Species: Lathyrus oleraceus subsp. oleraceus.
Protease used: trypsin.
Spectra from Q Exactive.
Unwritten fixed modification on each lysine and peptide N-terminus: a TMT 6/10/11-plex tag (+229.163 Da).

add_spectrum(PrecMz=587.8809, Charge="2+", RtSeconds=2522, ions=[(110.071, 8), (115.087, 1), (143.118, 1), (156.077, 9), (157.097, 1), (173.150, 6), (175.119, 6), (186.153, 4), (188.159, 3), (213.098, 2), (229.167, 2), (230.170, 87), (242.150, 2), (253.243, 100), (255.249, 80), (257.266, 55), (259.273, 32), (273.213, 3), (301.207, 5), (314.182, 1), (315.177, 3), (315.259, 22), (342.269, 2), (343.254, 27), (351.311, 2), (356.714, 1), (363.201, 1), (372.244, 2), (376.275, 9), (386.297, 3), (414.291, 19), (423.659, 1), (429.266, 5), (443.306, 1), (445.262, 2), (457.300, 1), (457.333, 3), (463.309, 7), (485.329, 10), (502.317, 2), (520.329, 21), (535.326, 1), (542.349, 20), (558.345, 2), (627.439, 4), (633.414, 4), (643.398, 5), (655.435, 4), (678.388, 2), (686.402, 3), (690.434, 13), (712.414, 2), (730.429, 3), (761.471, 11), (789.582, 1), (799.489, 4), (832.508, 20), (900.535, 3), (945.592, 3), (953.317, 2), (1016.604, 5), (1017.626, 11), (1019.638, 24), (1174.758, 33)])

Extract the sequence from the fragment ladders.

The precursor's neutral mass is 1173.747 Da, given m/z 587.8809 and charge 2+.

y-ion ladder, read starting at the C-terminus, from H2O plus a proton (19.018):
y1 376.275: +357.257 = K(+229.16)
y2 463.309: +87.034 = S
y3 520.329: +57.020 = G
y4 633.414: +113.085 = L/I
y5 690.434: +57.020 = G
y6 761.471: +71.037 = A
y7 832.508: +71.037 = A
How far from the last y ion to MH+? 342.25 = L/I with the terminal +229.16

Starting from a proton (1.007), the b series reads from the N-terminus:
b1 343.254: +342.247 = L/I with the terminal +229.16
b2 414.291: +71.037 = A
b3 485.329: +71.038 = A
b4 542.349: +57.020 = G
b5 655.435: +113.086 = L/I
b7 799.489: +144.054 = perhaps G + S (order unknown)
From the end of the b ladder to the whole peptide (MH+, less water): 357.25 = K(+229.16)

Peptide matched to the spectrum: IAAGIGSK, computed mass 1173.749 Da. These steps cannot tell L from I.

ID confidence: 99%
Explained peaks:
230.170	whole tag
1174.758	precursor
343.254	b1
315.259	a1
520.329	y3
832.508	y7
542.349	b4
414.291	b2
690.434	y5
761.471	y6
485.329	b3
376.275	y1
463.309	y2
627.439	a5
655.435	b5
799.489	b7
633.414	y4
386.297	a2
457.333	a3
242.150	int(AGI)
502.317	y3-H2O